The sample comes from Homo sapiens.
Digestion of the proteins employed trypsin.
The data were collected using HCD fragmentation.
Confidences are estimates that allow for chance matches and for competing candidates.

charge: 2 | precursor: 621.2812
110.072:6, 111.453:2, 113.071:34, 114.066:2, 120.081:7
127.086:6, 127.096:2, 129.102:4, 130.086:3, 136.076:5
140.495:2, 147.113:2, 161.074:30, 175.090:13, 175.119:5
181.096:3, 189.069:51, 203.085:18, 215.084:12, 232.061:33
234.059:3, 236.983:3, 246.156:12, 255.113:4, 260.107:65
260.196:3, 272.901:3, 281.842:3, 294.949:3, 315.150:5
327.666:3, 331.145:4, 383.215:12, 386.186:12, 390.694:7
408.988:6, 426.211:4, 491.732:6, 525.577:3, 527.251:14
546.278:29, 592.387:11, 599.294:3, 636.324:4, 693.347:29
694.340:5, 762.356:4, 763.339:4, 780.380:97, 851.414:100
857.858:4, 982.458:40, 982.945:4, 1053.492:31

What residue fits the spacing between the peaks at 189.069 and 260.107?
Measured gap 71.038 versus residue mass 71.037: a match to alanine (A).

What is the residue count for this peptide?
Its length is 11 residues.

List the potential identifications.
GMAMASFYHAR [99%]

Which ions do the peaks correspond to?
y1 at 175.119; y2 at 246.156; y3 at 383.215; y4 at 546.278; y5 at 693.347; y6 at 780.380; y6^2 at 390.694; y7 at 851.414; y7^2 at 426.211; y8 at 982.458; y8^2 at 491.732; y9 at 1053.492; y9^2 at 527.251; b2 at 189.069; b3 at 260.107; a2 at 161.074; internal-MA-CO at 175.090; internal-MA at 203.085; imm. H at 110.072; imm. F at 120.081; imm. Y at 136.076

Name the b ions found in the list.
b2 and b3.